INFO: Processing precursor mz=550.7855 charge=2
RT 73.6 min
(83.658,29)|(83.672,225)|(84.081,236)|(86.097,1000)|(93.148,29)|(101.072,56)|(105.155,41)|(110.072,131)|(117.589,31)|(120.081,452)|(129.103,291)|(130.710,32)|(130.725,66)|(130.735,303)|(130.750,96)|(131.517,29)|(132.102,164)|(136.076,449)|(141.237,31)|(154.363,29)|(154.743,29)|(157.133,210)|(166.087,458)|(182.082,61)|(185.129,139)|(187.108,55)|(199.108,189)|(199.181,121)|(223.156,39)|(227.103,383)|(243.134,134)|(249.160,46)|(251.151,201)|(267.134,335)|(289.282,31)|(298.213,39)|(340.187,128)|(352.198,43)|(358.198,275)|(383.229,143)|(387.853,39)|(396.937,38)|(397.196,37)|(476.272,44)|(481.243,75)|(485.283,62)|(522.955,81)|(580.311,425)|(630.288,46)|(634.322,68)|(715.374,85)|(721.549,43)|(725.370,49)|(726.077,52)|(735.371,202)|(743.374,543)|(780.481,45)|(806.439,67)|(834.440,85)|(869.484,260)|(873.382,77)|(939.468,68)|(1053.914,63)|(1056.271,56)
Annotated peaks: 132.102 y(1) +L; 358.198 y(3) +PE; 251.151 b(2) +HL; 352.198 b(3) +T; 481.243 b(4) +E; 580.311 b(5) +V; 743.374 b(6) +Y; 243.134 y(2)-H2O; 340.187 y(3)-H2O; 725.370 b(6)-H2O; 223.156 a(2); 715.374 a(6); 86.097 imm. L/I; 110.072 imm. H; 136.076 imm. Y
Sequences that fit: {"HLTEVYPEL": "near certain, 99%"}
Chemical formula: C51H77N11O16
Calculated monoisotopic mass: 1099.5550 Da
Precursor mass error: +1.3 ppm
Matched intensity: 40%
Bond coverage: 6 of 8
Protein's organism: Homo sapiens
Measured neutral mass: 1099.556 Da

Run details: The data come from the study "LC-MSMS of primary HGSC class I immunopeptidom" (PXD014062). The sample derives from Homo sapiens. Survey of the MHC class I immunopeptidome of primary high-grade serous ovarian cancer tumors to find tumor-specific antigens, including those from non-exonic and aberrantly expressed sequences. Each tumor was analysed separately, with some tumors injected twice; there are no treatment or control groups. Recorded for this sample: material: ovarian tumor tissue; clinical group: high-grade serous ovarian carcinoma; extract: MHC class I immunoprecipitated peptides (W6/32). Protease: none. The instrument in this experiment was Q Exactive HF.